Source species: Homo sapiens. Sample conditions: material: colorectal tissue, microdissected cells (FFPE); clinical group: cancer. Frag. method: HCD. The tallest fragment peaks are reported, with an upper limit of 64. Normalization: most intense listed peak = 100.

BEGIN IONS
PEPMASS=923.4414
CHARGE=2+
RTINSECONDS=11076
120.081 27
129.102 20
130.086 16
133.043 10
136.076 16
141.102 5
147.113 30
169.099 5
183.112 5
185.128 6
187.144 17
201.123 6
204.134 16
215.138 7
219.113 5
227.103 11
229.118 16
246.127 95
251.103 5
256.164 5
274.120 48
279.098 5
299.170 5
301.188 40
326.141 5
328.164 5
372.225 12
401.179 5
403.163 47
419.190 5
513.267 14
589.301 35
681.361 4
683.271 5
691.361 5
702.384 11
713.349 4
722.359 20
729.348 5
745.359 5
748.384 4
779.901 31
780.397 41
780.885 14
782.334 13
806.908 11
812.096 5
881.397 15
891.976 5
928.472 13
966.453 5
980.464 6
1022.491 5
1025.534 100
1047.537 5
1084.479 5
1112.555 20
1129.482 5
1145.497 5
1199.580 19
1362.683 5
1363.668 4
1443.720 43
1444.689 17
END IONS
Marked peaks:
- 120.081: Imm-F
- 129.102: y(1)-H2O
- 130.086: y(1)-NH3
- 133.043: a(1)
- 147.113: y(1)
- 227.103: internal EP
- 246.127: a(2)
- 274.120: b(2)
- 403.163: b(3)
- 419.190: internal PFSS
- 513.267: y(9)++
- 589.301: y(5)
- 702.384: y(6)
- 713.349: y(13)-H2O++
- 722.359: y(13)++
- 928.472: y(8)
- 1025.534: y(9)
- 1112.555: y(10)
- 1199.580: y(11)
- 1443.720: y(13)
Putative peptide: C[Carbamidomethyl]IEPFSSPPELPDVMK
ID confidence: 0.99
Modified residues: carbamidomethylation on C1
Error: -0.3 ppm
Share of listed intensity explained: 59%
Cleavages seen: 9 of 15
Protein's organism: Homo sapiens
Observed mass: 1844.868 Da